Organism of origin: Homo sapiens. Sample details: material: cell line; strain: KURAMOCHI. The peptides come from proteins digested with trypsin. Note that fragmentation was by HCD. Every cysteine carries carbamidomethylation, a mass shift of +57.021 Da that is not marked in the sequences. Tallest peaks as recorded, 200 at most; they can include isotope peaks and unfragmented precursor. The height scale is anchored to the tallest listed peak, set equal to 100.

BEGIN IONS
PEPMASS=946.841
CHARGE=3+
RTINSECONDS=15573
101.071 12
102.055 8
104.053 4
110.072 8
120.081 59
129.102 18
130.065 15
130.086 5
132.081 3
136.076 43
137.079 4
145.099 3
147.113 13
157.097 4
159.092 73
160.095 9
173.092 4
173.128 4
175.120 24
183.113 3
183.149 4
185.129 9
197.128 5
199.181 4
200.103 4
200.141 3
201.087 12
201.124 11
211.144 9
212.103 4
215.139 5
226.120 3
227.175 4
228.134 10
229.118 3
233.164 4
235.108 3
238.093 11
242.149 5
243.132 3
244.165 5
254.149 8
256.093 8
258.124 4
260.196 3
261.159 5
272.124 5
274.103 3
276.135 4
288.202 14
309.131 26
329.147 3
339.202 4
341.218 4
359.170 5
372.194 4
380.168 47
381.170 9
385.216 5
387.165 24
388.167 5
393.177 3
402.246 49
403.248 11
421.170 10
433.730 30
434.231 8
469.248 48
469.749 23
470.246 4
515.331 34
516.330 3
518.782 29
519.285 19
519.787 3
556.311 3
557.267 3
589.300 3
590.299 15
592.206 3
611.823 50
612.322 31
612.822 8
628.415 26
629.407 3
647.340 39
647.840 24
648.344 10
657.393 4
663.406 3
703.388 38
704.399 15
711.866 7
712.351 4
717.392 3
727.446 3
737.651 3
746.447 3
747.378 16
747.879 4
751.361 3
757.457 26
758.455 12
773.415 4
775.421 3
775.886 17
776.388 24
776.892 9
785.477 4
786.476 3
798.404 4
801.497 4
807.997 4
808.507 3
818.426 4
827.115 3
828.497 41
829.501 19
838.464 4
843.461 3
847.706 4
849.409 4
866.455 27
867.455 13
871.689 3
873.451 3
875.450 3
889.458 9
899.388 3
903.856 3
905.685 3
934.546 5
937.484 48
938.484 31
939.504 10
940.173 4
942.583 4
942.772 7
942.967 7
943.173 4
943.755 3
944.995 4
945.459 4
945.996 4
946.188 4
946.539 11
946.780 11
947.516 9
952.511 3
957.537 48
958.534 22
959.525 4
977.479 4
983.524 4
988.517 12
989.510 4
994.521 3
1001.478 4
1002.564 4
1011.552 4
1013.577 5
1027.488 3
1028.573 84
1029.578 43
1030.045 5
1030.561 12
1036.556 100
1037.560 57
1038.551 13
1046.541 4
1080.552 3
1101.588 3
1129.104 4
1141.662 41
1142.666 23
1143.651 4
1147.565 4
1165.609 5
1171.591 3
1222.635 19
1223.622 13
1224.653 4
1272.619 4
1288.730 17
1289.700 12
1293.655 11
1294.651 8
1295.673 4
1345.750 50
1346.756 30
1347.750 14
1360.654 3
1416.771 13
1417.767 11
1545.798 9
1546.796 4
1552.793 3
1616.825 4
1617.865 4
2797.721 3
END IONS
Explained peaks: y1 (175.120) | y2 (288.202) | y3 (402.246) | y4 (515.331) | y5 (628.415) | y6 (757.457) | y7 (828.497) | y8 (957.537) | y9 (1028.573) | y10 (1141.662) | y11 (1288.730) | y12 (1345.750) | y13 (1416.771) | y14^2+ (773.415) | b2 (238.093) | b3 (309.131) | b4 (380.168) | b6 (590.299) | b7 (703.388) | b8 (866.455) | b8^2+ (433.730) | b9 (937.484) | b9^2+ (469.248) | b10 (1036.556) | b10^2+ (518.782) | b11 (1222.635) | b11^2+ (611.823) | b12^2+ (647.340) | b13^2+ (711.866) | b14^2+ (747.378) | b15^2+ (775.886) | y3-17 (385.216) | y9-17 (1011.552) | int AE-28 (173.092) | int PI-28 (183.149) | int LA (185.129) | int IL-28 (199.181) | int LN-28 (200.141) | int AE (201.087) | int PI (211.144) | int EL-28 (215.139) | int IL (227.175) | int LN (228.134) | int FL-28 (233.164) | int YA (235.108) | int EL (243.132) | int WA (258.124) | int FL (261.159) | int AEA (272.124) | int AGF (276.135) | int AEAG (329.147) | int LLN (341.218) | int WAE (387.165) | int PILYAV (657.393) | imm(E) (102.055) | imm(H) (110.072) | imm(F) (120.081) | imm(Y) (136.076) | imm(W) (159.092) | imm(Y) isotope (137.079) | imm(W) isotope (160.095) | b4 isotope (381.170) | int WAE isotope (388.167) | y3 isotope (403.248) | b8^2+ isotope (434.231) | b9^2+ isotope (469.749) | b9^2+ 2nd isotope (470.246) | y4 isotope (516.330) | b10^2+ isotope (519.285) | b10^2+ 2nd isotope (519.787) | b11^2+ isotope (612.322) | b11^2+ 2nd isotope (612.822) | b12^2+ isotope (647.840) | b12^2+ 2nd isotope (648.344) | b14^2+ isotope (747.879) | y6 isotope (758.455) | b15^2+ isotope (776.388) | b15^2+ 2nd isotope (776.892) | y7 isotope (829.501) | b8 isotope (867.455) | b9 isotope (938.484) | y8 isotope (958.534) | y9 isotope (1029.578) | b10 isotope (1037.560) | y10 isotope (1142.666) | y12 isotope (1346.756) | y12 2nd isotope (1347.750) | y13 isotope (1417.767)
Likeliest peptide: [+43.0058]-GHAAPILYAVWAEAGFLAEAELLNLR
Posterior probability: 0.99
Formula: C132H200N34O36
Calculated mass: 2837.4864 Da
Share of listed intensity explained: 76%
Protein's organism: Homo sapiens
Neutral mass: 2837.501 Da